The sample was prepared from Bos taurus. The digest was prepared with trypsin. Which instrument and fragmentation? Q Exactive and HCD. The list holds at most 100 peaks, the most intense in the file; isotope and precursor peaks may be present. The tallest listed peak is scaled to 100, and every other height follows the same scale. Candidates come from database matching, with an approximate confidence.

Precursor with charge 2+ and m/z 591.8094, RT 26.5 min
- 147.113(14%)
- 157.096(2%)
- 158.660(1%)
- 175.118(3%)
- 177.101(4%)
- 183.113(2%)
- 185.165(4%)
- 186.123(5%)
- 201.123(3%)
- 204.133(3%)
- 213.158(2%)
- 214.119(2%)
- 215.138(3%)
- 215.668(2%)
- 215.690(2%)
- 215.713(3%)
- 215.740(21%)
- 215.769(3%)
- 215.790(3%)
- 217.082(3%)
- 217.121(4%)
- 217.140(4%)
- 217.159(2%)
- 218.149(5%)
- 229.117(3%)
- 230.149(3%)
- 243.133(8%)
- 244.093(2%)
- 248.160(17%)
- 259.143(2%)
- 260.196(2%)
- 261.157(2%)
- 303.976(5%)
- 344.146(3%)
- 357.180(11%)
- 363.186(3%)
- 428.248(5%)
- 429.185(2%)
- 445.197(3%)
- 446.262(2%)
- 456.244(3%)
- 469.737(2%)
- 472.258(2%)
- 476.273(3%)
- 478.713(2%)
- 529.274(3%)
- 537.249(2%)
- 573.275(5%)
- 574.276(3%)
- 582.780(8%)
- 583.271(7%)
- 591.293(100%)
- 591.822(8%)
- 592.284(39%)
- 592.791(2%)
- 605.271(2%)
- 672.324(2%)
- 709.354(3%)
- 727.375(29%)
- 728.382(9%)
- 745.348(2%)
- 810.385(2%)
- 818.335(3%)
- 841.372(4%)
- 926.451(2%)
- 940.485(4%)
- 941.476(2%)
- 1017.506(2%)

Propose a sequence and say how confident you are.
IENVPTGPNNK
P(correct): 99%

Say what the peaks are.
147.11,y1
215.14,a2
243.13,b2
261.16,y2
357.18,b3
428.25,a4
456.24,b4
472.26,y4
529.27,y5
709.35,y7-18
727.38,y7
728.38,y7 iso1
940.49,y9